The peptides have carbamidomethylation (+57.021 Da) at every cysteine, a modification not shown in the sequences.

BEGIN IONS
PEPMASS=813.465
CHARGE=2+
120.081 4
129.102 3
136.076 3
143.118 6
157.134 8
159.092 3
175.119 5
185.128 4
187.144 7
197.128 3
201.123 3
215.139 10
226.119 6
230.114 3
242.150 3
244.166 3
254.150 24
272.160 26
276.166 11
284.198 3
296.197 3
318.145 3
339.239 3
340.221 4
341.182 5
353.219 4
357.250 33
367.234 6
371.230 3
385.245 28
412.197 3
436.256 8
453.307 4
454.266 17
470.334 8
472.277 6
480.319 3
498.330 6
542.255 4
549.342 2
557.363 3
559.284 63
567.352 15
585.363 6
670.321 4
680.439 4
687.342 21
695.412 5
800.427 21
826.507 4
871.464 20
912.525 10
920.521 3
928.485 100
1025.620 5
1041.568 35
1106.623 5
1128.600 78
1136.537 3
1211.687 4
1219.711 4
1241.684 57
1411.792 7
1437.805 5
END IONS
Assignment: LTGILSLGALQPGETR
Confidence in the match: secure, 99%
Modifications: none; Formula: C71H124N20O23; Explained intensity: 84%; Precursor neutral mass: 1624.915 Da; Order taken from the database: L1-T2, P12-E14
Peak annotations: 157.134 [internal-AL-CO] | 175.119 [y1] | 185.128 [internal-AL] | 187.144 [a2] | 197.128 [b2-H2O] | 201.123 [internal-LS] | 215.139 [b2] | 226.119 [internal-QP] | 242.150 [internal-LQ] | 244.166 [a3] | 254.150 [b3-H2O] | 272.160 [b3] | 276.166 [y2] | 284.198 [internal-GIL] | 357.250 [a4] | 367.234 [b4-H2O] | 371.230 [internal-GILS] | 385.245 [b4] | 470.334 [a5] | 480.319 [b5-H2O] | 498.330 [b5] | 542.255 [y5-NH3] | 557.363 [a6] | 559.284 [y5] | 567.352 [b6-H2O] | 585.363 [b6] | 670.321 [y6-NH3] | 680.439 [b7-H2O] | 687.342 [y6] | 800.427 [y7] | 826.507 [b9] | 871.464 [y8] | 928.485 [y9] | 1041.568 [y10] | 1128.600 [y11] | 1241.684 [y12] | 1411.792 [y14]

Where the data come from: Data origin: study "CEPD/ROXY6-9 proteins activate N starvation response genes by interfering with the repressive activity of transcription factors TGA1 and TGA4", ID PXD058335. Species of origin: Arabidopsis thaliana. Proximity labeling (TurboID) was used to identify proteins near the glutaredoxin-like protein ROXY9/CEPD in Arabidopsis roots, to understand how CEPDs activate nitrogen starvation response genes through TGA1/TGA4 transcription factors. Roots from UBQ10:HA2-TurboID-ROXY9 lines (cepd quadruple mutant background) and a UBQ10:HA2-TurboID control line, grown under full-nutrition or full-to-low nitrogen transfer regimes, were biotin-labeled in 4 independent experiments. Conditions of this sample: strain: Col-0; material: root; treatment: biotin 150 µM, 1 h; extract: streptavidin pull-down of biotinylated proteins. Proteins were subjected to digestion with trypsin. Acquisition instrument: Q Exactive HF. The software merged each recognised isotope cluster into one peak at charge 1.